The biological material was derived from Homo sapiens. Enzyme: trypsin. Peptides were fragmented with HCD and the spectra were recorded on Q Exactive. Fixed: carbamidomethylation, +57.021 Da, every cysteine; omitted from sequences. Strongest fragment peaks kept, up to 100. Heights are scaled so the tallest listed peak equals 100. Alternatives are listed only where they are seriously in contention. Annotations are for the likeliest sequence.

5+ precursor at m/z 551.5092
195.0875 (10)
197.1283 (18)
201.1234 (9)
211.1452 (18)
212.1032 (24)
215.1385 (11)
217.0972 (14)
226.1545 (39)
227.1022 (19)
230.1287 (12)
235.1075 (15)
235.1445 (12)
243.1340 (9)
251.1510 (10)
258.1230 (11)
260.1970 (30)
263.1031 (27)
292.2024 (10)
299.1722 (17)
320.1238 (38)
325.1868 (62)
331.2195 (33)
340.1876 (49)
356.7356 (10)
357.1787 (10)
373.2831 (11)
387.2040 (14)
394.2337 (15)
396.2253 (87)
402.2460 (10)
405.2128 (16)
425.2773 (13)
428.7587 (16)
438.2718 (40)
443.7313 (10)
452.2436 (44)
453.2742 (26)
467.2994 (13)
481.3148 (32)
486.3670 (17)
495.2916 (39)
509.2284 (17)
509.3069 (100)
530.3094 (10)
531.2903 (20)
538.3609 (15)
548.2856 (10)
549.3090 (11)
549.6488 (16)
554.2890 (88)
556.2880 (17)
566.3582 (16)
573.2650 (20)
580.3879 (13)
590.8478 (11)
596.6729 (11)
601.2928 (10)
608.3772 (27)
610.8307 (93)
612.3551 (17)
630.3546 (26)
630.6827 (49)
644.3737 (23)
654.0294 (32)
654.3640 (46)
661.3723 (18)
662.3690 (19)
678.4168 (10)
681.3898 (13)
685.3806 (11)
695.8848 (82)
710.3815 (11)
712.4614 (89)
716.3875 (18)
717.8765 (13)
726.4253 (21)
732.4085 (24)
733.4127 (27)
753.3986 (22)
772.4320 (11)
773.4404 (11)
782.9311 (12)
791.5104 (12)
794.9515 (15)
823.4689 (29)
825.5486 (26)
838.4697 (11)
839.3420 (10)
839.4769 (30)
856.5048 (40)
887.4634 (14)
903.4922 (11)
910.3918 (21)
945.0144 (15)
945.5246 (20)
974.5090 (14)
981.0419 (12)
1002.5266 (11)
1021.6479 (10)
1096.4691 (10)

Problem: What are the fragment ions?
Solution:
260.1970 y2
373.2831 y3
486.3670 y4
712.4614 y6
356.7356 y6++
825.5486 y7
726.4253 y13++
794.9515 y14++
530.3094 y14+++
823.4689 y15++
549.3090 y15+++
945.0144 y17++
630.3546 y17+++
654.0294 y18+++
211.1452 b2
438.2718 b4
509.3069 b5
608.3772 b6
292.2024 b3-H2O
481.3148 a5
299.1722 int(VQA)
325.1868 int(PVQ)
340.1876 int(LPE)
396.2253 int(PVQA)
453.2742 int(LPEL)
495.2916 int(PVQAV)
566.3582 int(PELLL)
678.4168 int(PKLPEL)
549.6488 y15+++ isotope
654.3640 y18+++ isotope
945.5246 y17++ isotope

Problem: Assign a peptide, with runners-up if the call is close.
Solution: IPVQAVWAGWGHASENPKLPELLLK (very high)

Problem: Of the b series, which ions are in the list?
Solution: b2, b4, b5 and b6.